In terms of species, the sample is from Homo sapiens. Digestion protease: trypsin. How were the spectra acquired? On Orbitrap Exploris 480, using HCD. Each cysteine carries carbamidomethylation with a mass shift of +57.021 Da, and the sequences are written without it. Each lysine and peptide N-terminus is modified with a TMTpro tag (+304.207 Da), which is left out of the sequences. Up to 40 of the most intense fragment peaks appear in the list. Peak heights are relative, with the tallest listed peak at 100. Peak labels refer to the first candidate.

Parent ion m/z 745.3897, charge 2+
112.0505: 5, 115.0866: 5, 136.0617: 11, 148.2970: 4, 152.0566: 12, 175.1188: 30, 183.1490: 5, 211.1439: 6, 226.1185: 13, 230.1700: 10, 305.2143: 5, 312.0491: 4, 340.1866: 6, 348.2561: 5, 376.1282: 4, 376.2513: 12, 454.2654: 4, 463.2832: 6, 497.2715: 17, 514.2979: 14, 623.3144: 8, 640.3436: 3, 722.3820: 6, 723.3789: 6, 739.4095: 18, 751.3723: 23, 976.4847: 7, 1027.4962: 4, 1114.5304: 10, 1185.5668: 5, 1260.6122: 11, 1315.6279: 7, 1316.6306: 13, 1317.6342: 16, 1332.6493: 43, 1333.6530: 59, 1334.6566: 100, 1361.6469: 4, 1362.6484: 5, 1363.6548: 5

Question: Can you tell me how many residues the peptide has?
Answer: The peptide has 10 residues.

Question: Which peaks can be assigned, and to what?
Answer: 175.1188 is y1; 514.2979 is y4; 739.4095 is y6; 1027.4962 is y8; 1114.5304 is y9; 376.2513 is b1; 463.2832 is b2; 623.3144 is b3; 751.3723 is b4; 976.4847 is b6; 497.2715 is y4-NH3; 722.3820 is y6-NH3; 348.2561 is a1; 723.3789 is a4; 340.1866 is internal-PLE; 376.1282 is internal-SCQ; 305.2143 is intact tag

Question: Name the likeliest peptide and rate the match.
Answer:
  ASCQPQPLER [very high, 99%]

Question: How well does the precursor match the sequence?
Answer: Theory gives m/z 745.3913; the error is then -2.1 ppm.

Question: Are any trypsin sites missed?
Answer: The peptide contains none.